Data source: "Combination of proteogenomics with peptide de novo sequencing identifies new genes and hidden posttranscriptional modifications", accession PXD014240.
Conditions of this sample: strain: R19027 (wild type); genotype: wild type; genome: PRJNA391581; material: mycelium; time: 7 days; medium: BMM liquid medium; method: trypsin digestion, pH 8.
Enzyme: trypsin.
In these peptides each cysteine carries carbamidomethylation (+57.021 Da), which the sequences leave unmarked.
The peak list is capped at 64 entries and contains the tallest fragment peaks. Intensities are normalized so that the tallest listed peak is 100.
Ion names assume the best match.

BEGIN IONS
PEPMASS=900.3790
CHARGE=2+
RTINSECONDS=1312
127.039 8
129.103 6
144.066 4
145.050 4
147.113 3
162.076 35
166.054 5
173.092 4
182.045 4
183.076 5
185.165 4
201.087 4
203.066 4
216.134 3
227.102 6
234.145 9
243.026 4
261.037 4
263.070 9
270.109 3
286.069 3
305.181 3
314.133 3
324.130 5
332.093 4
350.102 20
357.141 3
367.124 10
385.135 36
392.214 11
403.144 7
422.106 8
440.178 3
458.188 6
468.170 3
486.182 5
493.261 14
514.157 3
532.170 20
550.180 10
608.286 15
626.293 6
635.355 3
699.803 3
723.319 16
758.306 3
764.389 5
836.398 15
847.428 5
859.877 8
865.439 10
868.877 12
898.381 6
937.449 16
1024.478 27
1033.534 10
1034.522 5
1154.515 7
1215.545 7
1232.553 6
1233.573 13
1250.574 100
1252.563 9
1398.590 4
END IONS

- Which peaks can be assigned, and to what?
  1250.574 y12 | 385.135 b4-H2O | 1024.478 y10 | 350.102 internal-SDM[Oxidation] | 532.170 b5-H2O | 723.319 y7 | 937.449 y9 | 608.286 y6 | 836.398 y8 | 493.261 y5 | 392.214 y4 | 550.180 b5 | 234.145 y2 | 263.070 internal-DM[Oxidation] | 403.144 b4 | 227.102 internal-PE | 1232.553 y12-H2O | 129.103 y1-H2O | 486.182 b5-CH4SO | 183.076 b2-H2O | 332.093 internal-SDM[Oxidation]-H2O | 201.087 b2 | 203.066 internal-SD | 173.092 a2 | 305.181 y3 | 147.113 y1 | 314.133 internal-PES | 216.134 y2-H2O | 270.109 b3-H2O

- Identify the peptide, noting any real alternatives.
  EASDM[Oxidation]PESTLDDTSASK
Posterior probability: 99%

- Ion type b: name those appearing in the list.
  b2, b4 and b5.

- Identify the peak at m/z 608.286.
  m/z 608.286 is due to y6, that is, the last 6 residues (DTSASK), charge 1+.

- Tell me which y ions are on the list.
  y1, y2, y3, y4, y5, y6, y7, y8, y9, y10 and y12.

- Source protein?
  Uncharacterized protein (SMACR_03978, A0A8S9A0S3), residues 962 to 978.